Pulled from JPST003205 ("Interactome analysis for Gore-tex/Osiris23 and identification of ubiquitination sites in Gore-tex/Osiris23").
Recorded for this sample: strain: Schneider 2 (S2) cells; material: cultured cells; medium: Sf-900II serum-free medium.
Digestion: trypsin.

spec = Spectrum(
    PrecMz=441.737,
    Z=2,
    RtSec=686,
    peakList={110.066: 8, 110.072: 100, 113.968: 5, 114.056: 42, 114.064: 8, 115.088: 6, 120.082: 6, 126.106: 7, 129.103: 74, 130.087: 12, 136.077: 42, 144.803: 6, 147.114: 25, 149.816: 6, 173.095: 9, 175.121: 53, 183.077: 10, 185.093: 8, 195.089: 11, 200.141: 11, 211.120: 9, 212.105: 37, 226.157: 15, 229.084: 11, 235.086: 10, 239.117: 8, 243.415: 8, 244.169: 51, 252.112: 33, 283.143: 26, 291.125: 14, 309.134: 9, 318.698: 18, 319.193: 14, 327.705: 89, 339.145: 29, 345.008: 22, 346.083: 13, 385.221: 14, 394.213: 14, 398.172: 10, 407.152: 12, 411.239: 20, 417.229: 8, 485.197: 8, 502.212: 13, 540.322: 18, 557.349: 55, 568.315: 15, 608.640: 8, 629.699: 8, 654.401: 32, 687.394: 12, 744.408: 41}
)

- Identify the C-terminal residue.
  Lysine, written K.

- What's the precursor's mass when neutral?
  881.459 Da = 2 × (m/z − 1.00728).

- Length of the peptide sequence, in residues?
  A total of 8 residues.

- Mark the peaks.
  327.705,y6^2
129.103,y1-H2O
557.349,y5
244.169,y2
114.056,b1
654.401,y6
283.143,int PNA
147.114,y1
411.239,int PNAK
540.322,y5-NH3
226.157,y2-H2O
385.221,y7^2
319.193,y6-NH3^2
130.087,y1-NH3
229.084,b2
398.172,int DPNA

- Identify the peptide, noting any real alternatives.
  (+42.01)-ADPNAKPK
Certainty: high, 98%

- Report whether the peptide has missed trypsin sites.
  The peptide contains none.